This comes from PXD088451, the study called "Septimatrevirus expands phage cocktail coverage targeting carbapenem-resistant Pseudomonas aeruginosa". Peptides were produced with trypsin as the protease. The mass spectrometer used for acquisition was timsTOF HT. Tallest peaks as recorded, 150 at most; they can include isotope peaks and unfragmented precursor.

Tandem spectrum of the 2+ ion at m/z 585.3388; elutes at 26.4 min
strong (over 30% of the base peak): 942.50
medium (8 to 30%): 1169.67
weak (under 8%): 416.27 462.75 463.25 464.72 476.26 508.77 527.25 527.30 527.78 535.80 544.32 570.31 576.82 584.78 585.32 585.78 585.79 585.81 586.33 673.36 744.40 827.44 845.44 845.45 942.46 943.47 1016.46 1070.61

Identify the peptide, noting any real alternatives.
- VKPTAEQIQR (confidence 0.99)

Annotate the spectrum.
y3: 416.27
y8-H2O 2+: 462.75
y8-H2O 2+ isotope: 463.25
internal PTAEQ: 527.25
y4-NH3: 527.30
y9 2+: 535.80
y4: 544.32
precursor-NH3 2+: 576.82
y5: 673.36
y6: 744.40
y7-H2O: 827.44
y7: 845.45
y8: 942.50
y9: 1070.61
precursor: 1169.67